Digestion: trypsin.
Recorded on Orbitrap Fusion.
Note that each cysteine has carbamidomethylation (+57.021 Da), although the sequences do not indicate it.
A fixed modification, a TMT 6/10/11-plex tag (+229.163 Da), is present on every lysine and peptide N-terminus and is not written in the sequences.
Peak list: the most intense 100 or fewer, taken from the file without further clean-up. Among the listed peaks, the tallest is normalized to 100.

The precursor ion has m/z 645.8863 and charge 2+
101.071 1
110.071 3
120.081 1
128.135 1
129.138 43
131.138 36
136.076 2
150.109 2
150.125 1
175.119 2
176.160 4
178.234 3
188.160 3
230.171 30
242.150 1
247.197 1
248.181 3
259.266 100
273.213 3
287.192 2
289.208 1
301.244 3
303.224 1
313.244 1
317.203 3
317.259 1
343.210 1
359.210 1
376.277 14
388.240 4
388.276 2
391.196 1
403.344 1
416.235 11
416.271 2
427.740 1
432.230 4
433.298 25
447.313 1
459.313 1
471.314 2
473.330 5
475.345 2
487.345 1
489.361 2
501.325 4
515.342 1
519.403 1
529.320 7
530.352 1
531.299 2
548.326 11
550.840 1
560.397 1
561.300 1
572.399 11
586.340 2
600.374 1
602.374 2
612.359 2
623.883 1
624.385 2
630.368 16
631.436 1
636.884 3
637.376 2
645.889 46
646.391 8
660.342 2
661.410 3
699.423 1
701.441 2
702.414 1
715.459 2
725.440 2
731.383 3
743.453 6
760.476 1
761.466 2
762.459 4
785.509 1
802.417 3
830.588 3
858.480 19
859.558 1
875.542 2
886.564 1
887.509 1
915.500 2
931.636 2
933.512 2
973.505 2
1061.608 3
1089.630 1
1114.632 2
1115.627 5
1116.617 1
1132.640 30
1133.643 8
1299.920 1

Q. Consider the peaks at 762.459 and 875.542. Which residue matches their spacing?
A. The observed gap, 113.083, agrees with the residue mass of leucine or isoleucine (L/I), 113.084.

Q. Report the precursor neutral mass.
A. 1289.758 Da, obtained as 2 × (m/z − 1.00728).

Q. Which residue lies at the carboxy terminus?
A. K = lysine.

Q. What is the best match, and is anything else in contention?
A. GEITLN[+0.9840]GK (0.99)

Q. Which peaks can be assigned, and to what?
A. 128.135 is reporter ion | 129.138 is reporter ion | 131.138 is reporter ion | 230.171 is tag ion | 287.192 is b1 | 376.277 is y1 | 388.240 is a2 | 416.235 is b2 | 416.271 is y2-NH3 | 433.298 is y2 | 501.325 is a3 | 529.320 is b3 | 531.299 is y3-NH3 | 548.326 is y3 | 602.374 is a4 | 612.359 is b4-H2O | 630.368 is b4 | 636.884 is prec-H2O++ | 637.376 is prec-NH3++ | 645.889 is prec++ | 646.391 is prec++ M+1 | 661.410 is y4 | 715.459 is a5 | 725.440 is b5-H2O | 743.453 is b5 | 762.459 is y5 | 858.480 is b6 | 875.542 is y6 | 887.509 is a7 | 915.500 is b7

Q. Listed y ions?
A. y1, y2, y3, y4, y5 and y6.